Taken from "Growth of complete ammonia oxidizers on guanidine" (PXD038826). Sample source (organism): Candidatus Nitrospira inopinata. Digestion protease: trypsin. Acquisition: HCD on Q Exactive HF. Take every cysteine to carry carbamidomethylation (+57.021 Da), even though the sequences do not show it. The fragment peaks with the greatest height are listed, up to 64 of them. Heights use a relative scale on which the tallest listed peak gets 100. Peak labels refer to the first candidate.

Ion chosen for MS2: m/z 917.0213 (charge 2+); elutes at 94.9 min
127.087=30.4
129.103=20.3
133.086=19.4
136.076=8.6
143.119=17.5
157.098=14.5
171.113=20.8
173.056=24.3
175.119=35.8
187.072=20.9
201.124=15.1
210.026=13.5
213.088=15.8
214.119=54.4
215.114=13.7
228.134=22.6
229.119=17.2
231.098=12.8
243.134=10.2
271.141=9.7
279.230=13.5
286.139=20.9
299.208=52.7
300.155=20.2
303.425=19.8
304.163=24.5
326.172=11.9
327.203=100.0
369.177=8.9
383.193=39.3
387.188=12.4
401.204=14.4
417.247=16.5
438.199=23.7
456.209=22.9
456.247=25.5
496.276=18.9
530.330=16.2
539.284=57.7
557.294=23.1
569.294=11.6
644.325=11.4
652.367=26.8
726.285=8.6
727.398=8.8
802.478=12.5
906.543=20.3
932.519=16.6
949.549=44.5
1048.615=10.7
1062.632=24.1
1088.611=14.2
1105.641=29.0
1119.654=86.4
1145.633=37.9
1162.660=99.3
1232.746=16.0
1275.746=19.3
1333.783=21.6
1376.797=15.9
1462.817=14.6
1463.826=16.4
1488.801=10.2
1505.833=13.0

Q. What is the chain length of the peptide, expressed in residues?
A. 17 amino acid residues.

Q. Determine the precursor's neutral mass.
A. Taking the proton mass 1.00728 off the m/z and then multiplying by 2 gives 1832.028 Da.

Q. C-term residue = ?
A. Residue: arginine (R).

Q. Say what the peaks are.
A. [(175.119, "y1"), (304.163, "y2"), (417.247, "y3"), (530.330, "y4"), (906.543, "y7"), (1062.632, "y9"), (1119.654, "y10"), (1232.746, "y11"), (1333.783, "y12"), (1462.817, "y13"), (201.124, "b2"), (652.367, "b13++"), (214.119, "GGV internal"), (228.134, "LGG internal"), (300.155, "GIE internal"), (327.203, "LGGV internal"), (401.204, "GIET internal"), (1463.826, "y13 iso1")]

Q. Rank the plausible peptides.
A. SLGIETLGGVFTKLIER
Posterior probability: 90%

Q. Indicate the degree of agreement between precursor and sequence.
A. The error is -6.9 ppm, given a calculated m/z of 917.0277.